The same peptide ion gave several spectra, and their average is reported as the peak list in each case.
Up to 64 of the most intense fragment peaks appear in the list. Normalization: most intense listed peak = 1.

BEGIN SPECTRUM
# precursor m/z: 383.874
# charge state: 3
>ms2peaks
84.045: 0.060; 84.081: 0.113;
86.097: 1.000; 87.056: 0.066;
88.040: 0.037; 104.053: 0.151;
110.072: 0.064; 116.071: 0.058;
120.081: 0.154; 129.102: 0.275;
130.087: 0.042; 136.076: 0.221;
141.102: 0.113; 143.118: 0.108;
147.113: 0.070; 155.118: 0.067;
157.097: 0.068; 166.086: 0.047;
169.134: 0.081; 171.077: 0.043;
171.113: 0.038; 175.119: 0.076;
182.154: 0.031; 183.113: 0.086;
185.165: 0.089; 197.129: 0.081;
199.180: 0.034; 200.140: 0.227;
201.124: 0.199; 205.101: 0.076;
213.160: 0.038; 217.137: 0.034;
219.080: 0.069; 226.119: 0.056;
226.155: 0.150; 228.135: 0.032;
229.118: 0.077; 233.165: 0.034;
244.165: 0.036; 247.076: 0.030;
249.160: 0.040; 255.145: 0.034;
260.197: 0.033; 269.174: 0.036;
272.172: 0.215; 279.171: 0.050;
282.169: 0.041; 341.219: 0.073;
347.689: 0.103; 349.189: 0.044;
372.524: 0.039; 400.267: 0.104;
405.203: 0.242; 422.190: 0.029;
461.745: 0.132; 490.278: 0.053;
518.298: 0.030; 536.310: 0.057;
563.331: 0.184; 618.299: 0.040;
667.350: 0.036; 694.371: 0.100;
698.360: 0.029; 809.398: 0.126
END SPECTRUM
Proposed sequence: NIIDMYKPR
Probability: 99%
Next best: none close
Matched intensity: 61% | Bonds covered: 7 of 8 | Source protein: Oxalyl-CoA decarboxylase (oxc, P0AFI0) | Position in protein: 404-412 | Species: Escherichia coli | Order not fixed by the main ion series: N1-I2
Annotation: 175.119 y1, 272.172 y2, 400.267 y3, 563.331 y4, 282.169 y4^2, 694.371 y5, 347.689 y5^2, 809.398 y6, 405.203 y6^2, 461.745 y7^2, 228.135 b2, 341.219 b3, 255.145 y2-NH3, 87.056 a1, 200.140 a2, 201.124 internal-ID-CO, 219.080 internal-DM-CO, 226.155 internal-KP, 229.118 internal-ID, 247.076 internal-DM, 84.081 Imm-K-NH3, 86.097 Imm-L/I, 88.040 Imm-D, 104.053 Imm-M, 136.076 Imm-Y

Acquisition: Organism of origin: Escherichia coli. Fragmented using HCD.